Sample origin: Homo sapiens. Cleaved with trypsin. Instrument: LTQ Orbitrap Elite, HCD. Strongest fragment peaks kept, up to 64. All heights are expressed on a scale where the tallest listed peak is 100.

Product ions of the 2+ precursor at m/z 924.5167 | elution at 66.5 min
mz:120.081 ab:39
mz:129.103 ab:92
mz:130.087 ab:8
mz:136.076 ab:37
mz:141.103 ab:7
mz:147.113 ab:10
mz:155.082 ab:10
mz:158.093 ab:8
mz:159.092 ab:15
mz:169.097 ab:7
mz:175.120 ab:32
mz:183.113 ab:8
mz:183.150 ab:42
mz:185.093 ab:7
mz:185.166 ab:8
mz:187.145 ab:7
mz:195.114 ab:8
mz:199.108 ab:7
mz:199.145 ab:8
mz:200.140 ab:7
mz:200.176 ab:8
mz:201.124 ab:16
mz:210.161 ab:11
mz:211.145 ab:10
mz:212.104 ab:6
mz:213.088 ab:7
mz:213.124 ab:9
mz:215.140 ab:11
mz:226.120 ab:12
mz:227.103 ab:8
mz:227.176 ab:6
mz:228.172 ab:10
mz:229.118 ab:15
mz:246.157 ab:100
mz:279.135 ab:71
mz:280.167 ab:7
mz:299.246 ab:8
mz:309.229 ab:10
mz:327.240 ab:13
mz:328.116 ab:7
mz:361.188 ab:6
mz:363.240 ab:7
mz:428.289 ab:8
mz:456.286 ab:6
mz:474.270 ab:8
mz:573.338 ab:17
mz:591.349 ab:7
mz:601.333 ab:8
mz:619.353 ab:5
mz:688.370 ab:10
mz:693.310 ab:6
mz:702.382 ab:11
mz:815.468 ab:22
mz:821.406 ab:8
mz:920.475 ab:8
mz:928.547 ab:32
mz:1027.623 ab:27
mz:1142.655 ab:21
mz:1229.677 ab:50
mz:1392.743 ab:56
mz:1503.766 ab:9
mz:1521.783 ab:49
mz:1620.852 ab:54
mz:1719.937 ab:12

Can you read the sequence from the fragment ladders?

With m/z 924.5167 and charge 2+, the precursor has a neutral mass of 1847.019 Da.

We read the y series from the C-terminus, starting from water plus a proton (19.018):
y1 175.120: +156.102 = R
y2 246.157: +71.037 = A
y3 361.188: +115.031 = D
y4 474.270: +113.082 = L/I
y5 573.338: +99.068 = V
y6 702.382: +129.044 = E
y7 815.468: +113.086 = L/I
y8 928.547: +113.079 = L/I
y9 1027.623: +99.076 = V
y10 1142.655: +115.032 = D
y11 1229.677: +87.022 = S
y12 1392.743: +163.066 = Y
y13 1521.783: +129.040 = E
y14 1620.852: +99.069 = V
y15 1719.937: +99.085 = V
Last y -> MH+ (whole peptide): 128.09 = K

b series, read from the N-terminus, starting from a proton (1.007):
b2 228.172: +227.165 = a gap, perhaps K + V
b3 327.240: +99.068 = V
b4 456.286: +129.046 = E
b5 619.353: +163.067 = Y
b7 821.406: +202.053 = a gap, perhaps D + S
b8 920.475: +99.069 = V

The spectrum matches KVVEYSDVILEVLDAR, whose calculated mass is 1847.004 Da. The ladders do not distinguish L from I.

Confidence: 0.99
Explained peaks: y2 = 246.16; y12 = 1392.74; y14 = 1620.85; y11 = 1229.68; y13 = 1521.78; Imm-Y = 136.08; y8 = 928.55; y1 = 175.12; y9 = 1027.62; y7 = 815.47; y10 = 1142.66; y5 = 573.34; int VE-CO = 201.12; int VE = 229.12; b3 = 327.24; y15 = 1719.94; y6 = 702.38; b2-H2O = 210.16; b2-NH3 = 211.15; b2 = 228.17; b3-H2O = 309.23; b6-H2O = 688.37; y13-H2O = 1503.77; b7 = 821.41; a3 = 299.25; a2 = 200.18; int VV = 199.15; b5-H2O = 601.33; a4 = 428.29; y1-NH3 = 158.09; b8 = 920.48; y4 = 474.27; a5 = 591.35; int IL = 227.18; y3 = 361.19; b4 = 456.29; b5 = 619.35